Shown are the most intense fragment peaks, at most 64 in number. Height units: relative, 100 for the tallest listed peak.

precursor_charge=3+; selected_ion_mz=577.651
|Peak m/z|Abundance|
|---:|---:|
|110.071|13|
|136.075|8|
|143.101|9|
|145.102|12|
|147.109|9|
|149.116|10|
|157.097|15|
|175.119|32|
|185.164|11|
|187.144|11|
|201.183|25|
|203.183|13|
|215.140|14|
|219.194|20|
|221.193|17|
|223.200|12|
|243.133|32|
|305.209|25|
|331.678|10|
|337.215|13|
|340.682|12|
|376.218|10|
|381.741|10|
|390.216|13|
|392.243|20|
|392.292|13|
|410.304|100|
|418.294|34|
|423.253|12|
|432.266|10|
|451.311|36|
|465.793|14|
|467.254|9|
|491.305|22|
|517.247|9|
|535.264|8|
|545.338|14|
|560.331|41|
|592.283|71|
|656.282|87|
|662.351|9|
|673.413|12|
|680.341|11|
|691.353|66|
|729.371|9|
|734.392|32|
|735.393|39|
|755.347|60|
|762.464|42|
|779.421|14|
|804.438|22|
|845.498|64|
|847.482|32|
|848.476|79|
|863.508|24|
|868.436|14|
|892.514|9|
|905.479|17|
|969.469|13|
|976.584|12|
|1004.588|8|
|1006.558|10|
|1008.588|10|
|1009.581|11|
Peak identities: 656.282 = y5; 592.283 = y5-CH4SO; 691.353 = y6-CH4SO; 845.498 = b6-H2O; 755.347 = y6; 762.464 = b5; 560.331 = b3-H2O; 175.119 = y1; 305.209 = tag ion; 863.508 = b6; 804.438 = y7-CH4SO; 491.305 = b2; 392.243 = b1; 905.479 = y8-CH4SO; 868.436 = y7; 969.469 = y8; 673.413 = b4-H2O; 976.584 = b7; 535.264 = y4-CH4SO; 136.075 = immonium Y
Proposed peptide: (itraq8)-SVSLATLVGNM(ox)YR (prob. 99%)
Molecular formula: C68[13C]7H127N20[15N]O23S
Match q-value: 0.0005
Protein: Uncharacterized protein (PTTT1_LOCUS16553, A0A8J9TJ69)
Protein positions: 102-114
Neutral mass: 1729.931 Da

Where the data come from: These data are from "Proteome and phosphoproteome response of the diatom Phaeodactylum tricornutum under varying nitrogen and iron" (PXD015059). Biological source: Phaeodactylum tricornutum. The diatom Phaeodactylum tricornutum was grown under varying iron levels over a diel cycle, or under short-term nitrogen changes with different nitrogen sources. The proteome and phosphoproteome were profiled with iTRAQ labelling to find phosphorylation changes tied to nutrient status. Sample conditions: material: cells. Proteolysis was carried out with trypsin. Tandem mass spectra were obtained on LTQ Orbitrap Velos.